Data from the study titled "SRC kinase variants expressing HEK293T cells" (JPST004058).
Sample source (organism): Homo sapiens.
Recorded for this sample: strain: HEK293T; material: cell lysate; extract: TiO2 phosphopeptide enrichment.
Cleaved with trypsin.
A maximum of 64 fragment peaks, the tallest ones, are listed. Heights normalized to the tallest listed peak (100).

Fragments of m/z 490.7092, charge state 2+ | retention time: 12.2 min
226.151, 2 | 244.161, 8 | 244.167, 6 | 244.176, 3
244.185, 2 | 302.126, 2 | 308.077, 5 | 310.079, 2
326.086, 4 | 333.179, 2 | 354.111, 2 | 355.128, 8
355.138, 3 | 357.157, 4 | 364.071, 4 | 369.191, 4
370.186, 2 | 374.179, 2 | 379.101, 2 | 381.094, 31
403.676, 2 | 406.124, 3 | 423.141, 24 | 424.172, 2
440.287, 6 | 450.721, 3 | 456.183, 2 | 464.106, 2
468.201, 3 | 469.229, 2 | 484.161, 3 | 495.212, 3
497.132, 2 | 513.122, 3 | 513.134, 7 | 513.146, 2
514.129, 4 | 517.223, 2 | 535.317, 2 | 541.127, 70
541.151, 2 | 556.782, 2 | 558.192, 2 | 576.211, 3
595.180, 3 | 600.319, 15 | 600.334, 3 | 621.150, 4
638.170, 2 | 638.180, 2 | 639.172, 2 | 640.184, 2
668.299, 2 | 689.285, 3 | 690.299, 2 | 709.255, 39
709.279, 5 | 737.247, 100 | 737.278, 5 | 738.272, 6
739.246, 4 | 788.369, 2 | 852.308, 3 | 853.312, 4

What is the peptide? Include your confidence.
Y(ph)HC(cam)PVPK - 99%

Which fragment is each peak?
| m/z | ion |
|---|---|
| 737.247 | b5 |
| 541.127 | b3 |
| 709.255 | a5 |
| 381.094 | b2 |
| 600.319 | y5 |
| 513.134 | a3 |
| 440.287 | y4 |
| 244.167 | y2 |
| 369.191 | y6 2+ |
| 357.157 | internal-C(cam)PV |
| 638.180 | b4 |

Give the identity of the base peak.
m/z 737.247 is labelled b5, which refers to the first 5 residues (YHCPV), charge 1+.